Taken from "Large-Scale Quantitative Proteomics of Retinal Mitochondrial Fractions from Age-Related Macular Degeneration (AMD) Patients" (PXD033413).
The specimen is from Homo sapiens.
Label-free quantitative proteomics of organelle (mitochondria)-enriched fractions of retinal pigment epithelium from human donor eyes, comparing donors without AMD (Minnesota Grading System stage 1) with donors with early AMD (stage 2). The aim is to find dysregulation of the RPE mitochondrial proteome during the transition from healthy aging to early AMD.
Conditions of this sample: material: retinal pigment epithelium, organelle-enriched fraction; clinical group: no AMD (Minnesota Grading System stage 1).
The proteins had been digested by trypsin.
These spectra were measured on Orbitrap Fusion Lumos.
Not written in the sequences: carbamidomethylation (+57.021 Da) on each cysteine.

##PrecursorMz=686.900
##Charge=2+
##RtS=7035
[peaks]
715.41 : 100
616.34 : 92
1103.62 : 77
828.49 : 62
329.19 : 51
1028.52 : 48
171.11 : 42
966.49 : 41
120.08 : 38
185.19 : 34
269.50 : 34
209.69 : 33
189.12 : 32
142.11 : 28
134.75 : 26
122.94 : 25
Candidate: VAVFQLVSSLPGR
Probability: 0.99
Mods: none; Monoisotopic mass: 1371.7874 Da; Explained intensity: 61%; Cleavages seen: 6 of 12; Species: Homo sapiens; Order not fixed by the main ion series: V1-A2, F4-Q5, S8-L10, P11-R13
Explained peaks: Imm-F = 120.08, b2 = 171.11, y3 = 329.19, y6 = 616.34, y7 = 715.41, y8 = 828.49, y10 = 1103.62